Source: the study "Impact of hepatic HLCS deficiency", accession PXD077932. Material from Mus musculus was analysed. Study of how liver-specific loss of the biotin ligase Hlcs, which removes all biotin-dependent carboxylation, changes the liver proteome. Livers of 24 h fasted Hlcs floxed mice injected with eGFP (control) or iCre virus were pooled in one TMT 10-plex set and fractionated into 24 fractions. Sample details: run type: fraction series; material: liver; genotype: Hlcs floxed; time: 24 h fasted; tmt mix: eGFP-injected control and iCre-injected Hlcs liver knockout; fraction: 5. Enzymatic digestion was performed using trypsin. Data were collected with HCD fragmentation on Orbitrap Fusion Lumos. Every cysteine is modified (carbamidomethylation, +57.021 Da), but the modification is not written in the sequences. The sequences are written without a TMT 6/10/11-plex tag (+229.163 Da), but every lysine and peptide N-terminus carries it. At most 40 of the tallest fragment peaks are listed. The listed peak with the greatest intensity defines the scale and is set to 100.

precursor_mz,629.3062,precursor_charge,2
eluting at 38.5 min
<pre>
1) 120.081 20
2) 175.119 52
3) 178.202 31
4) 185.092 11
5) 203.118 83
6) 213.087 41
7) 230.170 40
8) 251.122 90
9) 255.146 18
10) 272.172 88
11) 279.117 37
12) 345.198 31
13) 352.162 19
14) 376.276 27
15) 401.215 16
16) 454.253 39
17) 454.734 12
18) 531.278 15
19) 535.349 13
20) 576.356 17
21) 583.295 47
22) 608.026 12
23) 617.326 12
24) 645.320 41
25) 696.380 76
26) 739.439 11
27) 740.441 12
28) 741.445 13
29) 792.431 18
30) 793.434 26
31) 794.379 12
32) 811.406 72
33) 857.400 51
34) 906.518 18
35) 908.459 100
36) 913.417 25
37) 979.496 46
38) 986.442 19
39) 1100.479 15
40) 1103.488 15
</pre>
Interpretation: DWNPDEPR (confidence 0.99)
Modified residues: only the fixed ones; Monoisotopic mass: 1256.5989 Da; Precursor mass error: -0.8 ppm; Bond coverage: 6 of 7; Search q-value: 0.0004; Observed mass: 1256.598 Da
Annotation: 175.119: y1; 230.170: intact tag; 255.146: y2-NH3; 272.172: y2; 345.198: b1; 401.215: y3; 531.278: b2; 617.326: a3; 645.320: b3; 857.400: b5; 913.417: y7; 986.442: b6